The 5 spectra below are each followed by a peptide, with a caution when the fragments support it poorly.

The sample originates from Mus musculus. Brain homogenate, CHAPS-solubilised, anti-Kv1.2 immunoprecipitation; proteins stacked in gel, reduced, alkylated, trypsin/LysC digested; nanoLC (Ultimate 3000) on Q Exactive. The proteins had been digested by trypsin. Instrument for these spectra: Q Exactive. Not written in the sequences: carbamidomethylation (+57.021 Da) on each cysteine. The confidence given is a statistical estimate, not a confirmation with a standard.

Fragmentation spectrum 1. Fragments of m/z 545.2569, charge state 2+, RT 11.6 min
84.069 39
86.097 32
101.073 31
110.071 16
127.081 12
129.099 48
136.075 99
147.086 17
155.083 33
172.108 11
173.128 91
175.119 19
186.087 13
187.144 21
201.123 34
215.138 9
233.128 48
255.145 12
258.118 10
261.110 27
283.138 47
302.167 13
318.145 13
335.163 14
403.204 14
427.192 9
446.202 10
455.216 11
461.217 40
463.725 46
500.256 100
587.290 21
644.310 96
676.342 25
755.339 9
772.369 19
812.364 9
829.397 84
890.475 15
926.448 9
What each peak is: y1 +R (175.119), y4 +GGN (403.204), y5 +P (500.256), y6 +S (587.290), y7 +G (644.310), y8 +Q (772.369), y9 +G (829.397), y10 +P (926.448), y10 2+ (463.725), b3 +YPG (318.145), b4 +Q (446.202), y8-NH3 (755.339), y9-NH3 (812.364), y10-NH3 2+ (455.216), a2 (233.128), int. PG (155.083), int. GQ (186.087), int. PGQ (283.138), int. PGQGS (427.192), imm(Y) (136.075)
Top candidate: YPGQGSPGGNR (confidence 0.99)
Elemental formula: C45H68N16O16
Error: -0.6 ppm
Share of listed intensity explained: 58%
Neutral mass: 1088.499 Da

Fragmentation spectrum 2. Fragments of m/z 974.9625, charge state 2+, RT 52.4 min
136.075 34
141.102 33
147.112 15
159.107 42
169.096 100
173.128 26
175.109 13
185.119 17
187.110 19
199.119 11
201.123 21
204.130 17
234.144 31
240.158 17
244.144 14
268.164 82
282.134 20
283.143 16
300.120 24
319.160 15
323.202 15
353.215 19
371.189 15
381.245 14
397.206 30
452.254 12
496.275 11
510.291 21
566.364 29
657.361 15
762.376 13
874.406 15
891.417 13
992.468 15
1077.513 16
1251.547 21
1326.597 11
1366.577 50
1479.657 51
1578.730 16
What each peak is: y1 +K (147.112), y2 +S (234.144), y3 +Y (397.206), b3 +GLP (268.164), imm(Y) (136.075)
Top candidate: GLPQLFCSSSCLTTYSK (confidence 0.85); anything else (confidence 0.15)
Elemental formula: C84H133N21O28S2
Error: +1.7 ppm
Share of listed intensity explained: 20%
Neutral mass: 1947.910 Da

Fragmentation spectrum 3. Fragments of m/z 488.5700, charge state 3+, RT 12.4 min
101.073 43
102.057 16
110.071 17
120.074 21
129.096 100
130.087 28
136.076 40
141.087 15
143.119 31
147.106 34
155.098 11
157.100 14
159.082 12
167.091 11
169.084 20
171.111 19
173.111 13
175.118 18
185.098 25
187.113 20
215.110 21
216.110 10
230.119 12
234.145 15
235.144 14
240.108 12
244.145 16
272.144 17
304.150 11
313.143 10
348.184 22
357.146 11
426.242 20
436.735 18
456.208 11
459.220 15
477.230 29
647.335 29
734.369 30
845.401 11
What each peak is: y2 +SK (234.145), y3 +N (348.184), y4 +E (477.230), y6 +GI (647.335), y7 +S (734.369), y1-NH3 (130.087), y4-H2O (459.220), y8-NH3 (845.401), b5-H2O (456.208)
Top candidate: VDGTTQQSGIENSK (confidence 0.90)
Elemental formula: C58H98N18O26
Error: -1.2 ppm
Share of listed intensity explained: 22%
Neutral mass: 1462.688 Da

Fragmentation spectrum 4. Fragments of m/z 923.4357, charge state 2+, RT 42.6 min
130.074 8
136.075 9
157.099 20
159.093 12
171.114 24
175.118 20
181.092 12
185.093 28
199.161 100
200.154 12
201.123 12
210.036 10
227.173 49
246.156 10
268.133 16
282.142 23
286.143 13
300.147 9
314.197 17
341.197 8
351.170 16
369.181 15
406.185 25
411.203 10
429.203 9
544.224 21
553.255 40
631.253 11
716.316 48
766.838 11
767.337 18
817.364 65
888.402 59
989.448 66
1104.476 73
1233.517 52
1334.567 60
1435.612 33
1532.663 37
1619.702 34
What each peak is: no assignments
Top candidate: none found
Neutral mass: 1844.857 Da

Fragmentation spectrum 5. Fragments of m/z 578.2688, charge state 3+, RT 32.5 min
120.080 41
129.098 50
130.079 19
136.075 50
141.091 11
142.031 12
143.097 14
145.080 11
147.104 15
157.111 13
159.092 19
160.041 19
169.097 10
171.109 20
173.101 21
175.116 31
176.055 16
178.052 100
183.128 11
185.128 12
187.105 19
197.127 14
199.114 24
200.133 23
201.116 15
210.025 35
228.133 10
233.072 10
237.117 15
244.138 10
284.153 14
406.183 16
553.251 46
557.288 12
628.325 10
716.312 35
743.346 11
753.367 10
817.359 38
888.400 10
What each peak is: y1 +R (175.116), y3 +CA (406.183), y4 +F (553.251), y5 +Y (716.312), y6 +T (817.359), y7 +A (888.400), imm(F) (120.080), imm(Y) (136.075)
Top candidate: TSLPTEDTATYFCAR (confidence 0.90)
Elemental formula: C74H113N19O27S
Error: +4.1 ppm
Share of listed intensity explained: 31%
Neutral mass: 1731.785 Da